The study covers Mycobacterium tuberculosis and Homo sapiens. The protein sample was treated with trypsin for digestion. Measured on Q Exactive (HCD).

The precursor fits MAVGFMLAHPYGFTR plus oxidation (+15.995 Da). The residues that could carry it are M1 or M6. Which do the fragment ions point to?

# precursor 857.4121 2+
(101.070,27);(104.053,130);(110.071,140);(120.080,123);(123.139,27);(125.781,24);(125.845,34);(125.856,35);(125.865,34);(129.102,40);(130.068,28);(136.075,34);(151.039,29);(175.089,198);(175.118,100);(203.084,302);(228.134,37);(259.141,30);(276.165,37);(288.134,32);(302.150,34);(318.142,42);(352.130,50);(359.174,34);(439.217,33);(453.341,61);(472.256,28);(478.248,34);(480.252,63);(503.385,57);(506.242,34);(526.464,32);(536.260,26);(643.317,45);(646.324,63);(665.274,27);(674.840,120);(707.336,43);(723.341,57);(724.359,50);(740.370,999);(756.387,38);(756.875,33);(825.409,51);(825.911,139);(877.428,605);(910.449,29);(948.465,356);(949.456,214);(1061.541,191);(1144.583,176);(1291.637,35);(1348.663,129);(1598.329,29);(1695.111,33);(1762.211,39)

It sits on M6: MAVGFM(ox)LAHPYGFTR. The site that agrees with b2 at 203.084, b3 at 302.150 and b4 at 359.174 is M6 and not M1.

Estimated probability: 99%
Ions assigned: y1 = 175.118, y2 = 276.165, y4 = 480.252, y5 = 643.317, y6 = 740.370, y7 = 877.428, y7++ = 439.217, y8 = 948.465, y9 = 1061.541, b2 = 203.084, b3 = 302.150, b4 = 359.174, b5 = 506.242, b10++ = 536.260, y2-NH3 = 259.141, y6-NH3 = 723.341, y10-CH4SO = 1144.583, a2 = 175.089, a5 = 478.248, precursor-CH4SO++ = 825.409, AVG internal = 228.134, PYG internal = 318.142, GFM(ox) internal = 352.130, imm(M) = 104.053, imm(H) = 110.071, imm(F) = 120.080, imm(Y) = 136.075